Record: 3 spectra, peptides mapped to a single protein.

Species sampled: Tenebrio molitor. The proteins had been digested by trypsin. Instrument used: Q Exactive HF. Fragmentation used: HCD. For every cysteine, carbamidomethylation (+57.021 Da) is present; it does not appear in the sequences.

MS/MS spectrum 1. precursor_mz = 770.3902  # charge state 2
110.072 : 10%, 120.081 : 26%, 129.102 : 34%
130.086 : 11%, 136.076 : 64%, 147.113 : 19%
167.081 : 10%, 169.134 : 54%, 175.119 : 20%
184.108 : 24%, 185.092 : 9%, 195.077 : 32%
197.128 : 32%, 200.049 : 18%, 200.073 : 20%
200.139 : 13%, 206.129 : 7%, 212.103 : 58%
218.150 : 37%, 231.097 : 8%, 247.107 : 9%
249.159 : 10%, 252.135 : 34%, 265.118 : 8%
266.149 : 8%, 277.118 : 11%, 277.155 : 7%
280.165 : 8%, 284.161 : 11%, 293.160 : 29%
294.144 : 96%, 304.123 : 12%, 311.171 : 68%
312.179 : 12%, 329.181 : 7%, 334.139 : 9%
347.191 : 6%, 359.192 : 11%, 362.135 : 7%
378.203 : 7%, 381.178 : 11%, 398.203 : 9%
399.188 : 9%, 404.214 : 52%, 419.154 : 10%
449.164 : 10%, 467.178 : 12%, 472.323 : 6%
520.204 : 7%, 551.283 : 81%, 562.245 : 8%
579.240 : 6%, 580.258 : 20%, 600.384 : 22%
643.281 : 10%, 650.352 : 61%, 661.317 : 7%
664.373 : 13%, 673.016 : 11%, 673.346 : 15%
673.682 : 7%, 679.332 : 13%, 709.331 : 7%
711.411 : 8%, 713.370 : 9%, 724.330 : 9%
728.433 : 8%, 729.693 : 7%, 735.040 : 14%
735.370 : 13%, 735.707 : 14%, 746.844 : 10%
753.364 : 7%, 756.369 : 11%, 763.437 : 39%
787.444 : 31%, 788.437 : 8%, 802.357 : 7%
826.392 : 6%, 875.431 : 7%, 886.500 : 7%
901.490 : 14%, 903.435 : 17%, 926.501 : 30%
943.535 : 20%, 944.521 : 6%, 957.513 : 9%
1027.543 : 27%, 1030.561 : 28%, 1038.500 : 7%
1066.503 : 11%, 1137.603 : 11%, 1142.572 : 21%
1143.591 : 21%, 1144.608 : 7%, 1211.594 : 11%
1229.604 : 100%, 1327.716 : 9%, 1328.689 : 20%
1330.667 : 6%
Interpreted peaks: 120.081 (immonium F), 129.102 (y1-H2O), 130.086 (y1-NH3), 136.076 (immonium Y), 147.113 (y1), 169.134 (PV-CO internal), 184.108 (a2), 195.077 (b2-NH3), 197.128 (PV internal), 200.139 (y2-H2O), 212.103 (b2), 218.150 (y2), 247.107 (TY-H2O internal), 249.159 (YI-CO internal), 265.118 (TY internal), 266.149 (PVS-H2O internal), 277.155 (YI internal), 284.161 (PVS internal), 293.160 (b3-H2O), 294.144 (b3-NH3), 311.171 (b3), 329.181 (y3-H2O), 334.139 (FGE internal), 347.191 (y3), 378.203 (TYI internal), 381.178 (b4-NH3), 398.203 (b4), 399.188 (PVSD internal), 404.214 (y4), 467.178 (SDTY internal), 551.283 (y5), 650.352 (y6), 713.370 (y13^2), 763.437 (y7), 926.501 (y8), 1027.543 (y9), 1142.572 (y10), 1211.594 (y11-H2O), 1229.604 (y11)
Potential peptides:
1. NPVSDTYIVFGEAK [0.99]

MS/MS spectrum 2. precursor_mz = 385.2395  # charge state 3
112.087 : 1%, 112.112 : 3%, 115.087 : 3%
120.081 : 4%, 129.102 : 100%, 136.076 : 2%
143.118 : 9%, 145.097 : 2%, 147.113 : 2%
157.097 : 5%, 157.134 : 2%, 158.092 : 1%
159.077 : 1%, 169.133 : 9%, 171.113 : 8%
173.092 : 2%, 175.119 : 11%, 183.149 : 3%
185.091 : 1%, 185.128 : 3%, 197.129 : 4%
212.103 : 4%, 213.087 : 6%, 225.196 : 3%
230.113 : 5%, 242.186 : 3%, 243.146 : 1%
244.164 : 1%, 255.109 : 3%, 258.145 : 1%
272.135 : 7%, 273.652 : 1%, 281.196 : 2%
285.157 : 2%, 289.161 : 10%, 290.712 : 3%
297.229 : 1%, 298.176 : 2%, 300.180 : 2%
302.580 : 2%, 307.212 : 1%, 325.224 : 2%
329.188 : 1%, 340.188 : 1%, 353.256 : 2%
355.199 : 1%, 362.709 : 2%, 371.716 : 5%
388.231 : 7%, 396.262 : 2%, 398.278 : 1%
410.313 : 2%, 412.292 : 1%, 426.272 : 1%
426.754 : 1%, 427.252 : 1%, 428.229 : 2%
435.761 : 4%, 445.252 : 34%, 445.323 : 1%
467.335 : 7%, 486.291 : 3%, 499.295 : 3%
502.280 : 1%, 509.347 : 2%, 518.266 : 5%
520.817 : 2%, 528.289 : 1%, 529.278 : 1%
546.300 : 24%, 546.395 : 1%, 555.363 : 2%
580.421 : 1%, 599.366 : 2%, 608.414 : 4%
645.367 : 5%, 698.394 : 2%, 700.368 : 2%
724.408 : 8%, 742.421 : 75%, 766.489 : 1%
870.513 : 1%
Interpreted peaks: 112.087 (immonium R-NH3), 129.102 (GV-CO internal), 143.118 (a2), 157.097 (GV internal), 158.092 (y1-NH3), 159.077 (TG internal), 169.133 (PV-CO internal), 171.113 (b2), 175.119 (y1), 197.129 (PV internal), 242.186 (LK internal), 258.145 (VTG internal), 272.135 (y2-NH3), 273.652 (y5^2), 289.161 (y2), 298.176 (PVT internal), 325.224 (KPV internal), 355.199 (PVTG internal), 362.709 (y7-H2O^2), 371.716 (y7^2), 388.231 (y3), 396.262 (GLKP internal), 412.292 (b4), 426.272 (KPVT internal), 426.754 (y8-H2O^2), 427.252 (y8-NH3^2), 428.229 (y4-NH3), 435.761 (y8^2), 445.252 (y4), 509.347 (b5), 520.817 (y10^2), 528.289 (y5-H2O), 529.278 (y5-NH3), 546.300 (y5), 580.421 (a6), 608.414 (b6), 645.367 (y6), 724.408 (y7-H2O), 742.421 (y7), 766.489 (b8), 870.513 (y8)
Potential peptides:
1. LGLKPVTGVNR [0.99]

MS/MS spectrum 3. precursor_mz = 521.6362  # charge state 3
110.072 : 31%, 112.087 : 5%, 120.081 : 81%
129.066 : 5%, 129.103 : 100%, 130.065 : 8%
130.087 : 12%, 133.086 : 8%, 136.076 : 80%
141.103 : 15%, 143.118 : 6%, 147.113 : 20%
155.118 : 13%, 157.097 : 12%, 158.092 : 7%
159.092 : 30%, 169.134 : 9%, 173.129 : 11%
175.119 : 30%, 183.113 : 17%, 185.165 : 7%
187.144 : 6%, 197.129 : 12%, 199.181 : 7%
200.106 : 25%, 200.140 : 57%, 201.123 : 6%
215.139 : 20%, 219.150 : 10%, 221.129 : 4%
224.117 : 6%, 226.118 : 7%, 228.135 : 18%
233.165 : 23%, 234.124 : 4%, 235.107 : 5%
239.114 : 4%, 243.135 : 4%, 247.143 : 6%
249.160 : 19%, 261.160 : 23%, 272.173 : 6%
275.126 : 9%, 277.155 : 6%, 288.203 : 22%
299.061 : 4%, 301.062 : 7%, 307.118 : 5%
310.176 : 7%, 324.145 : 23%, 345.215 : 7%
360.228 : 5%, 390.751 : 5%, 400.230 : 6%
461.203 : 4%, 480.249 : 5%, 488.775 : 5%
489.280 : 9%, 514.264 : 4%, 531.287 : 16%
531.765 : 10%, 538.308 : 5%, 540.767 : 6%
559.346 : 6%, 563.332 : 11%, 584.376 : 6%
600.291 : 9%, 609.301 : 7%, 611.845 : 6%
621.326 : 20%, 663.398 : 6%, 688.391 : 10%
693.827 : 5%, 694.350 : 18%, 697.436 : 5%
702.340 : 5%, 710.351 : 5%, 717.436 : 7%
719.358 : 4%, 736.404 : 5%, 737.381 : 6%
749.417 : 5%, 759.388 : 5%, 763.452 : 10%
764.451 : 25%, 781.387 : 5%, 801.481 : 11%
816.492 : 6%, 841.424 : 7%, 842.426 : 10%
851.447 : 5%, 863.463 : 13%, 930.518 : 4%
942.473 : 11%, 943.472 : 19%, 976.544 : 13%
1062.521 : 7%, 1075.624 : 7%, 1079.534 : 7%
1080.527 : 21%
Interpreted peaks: 120.081 (immonium F), 129.103 (y1-H2O), 130.087 (y1-NH3), 136.076 (immonium Y), 147.113 (y1), 200.140 (a2), 228.135 (b2), 310.176 (y2), 360.228 (LFV internal), 488.775 (y8^2), 538.308 (y9^2), 611.845 (y10^2), 621.326 (y5), 749.417 (y6), 863.463 (y7), 976.544 (y8), 1075.624 (y9)
Potential peptides:
1. NILFVINKPDVYK [0.99]

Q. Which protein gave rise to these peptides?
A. NAC-A/B domain-containing protein (GEV33_013183, A0A8J6H7E5).

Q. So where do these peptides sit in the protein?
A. LGLKPVTGVNR (80-90), NILFVINKPDVYK (98-110), NPVSDTYIVFGEAK (111-124).

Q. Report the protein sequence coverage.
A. covered=38; length=238 residues; coverage=16%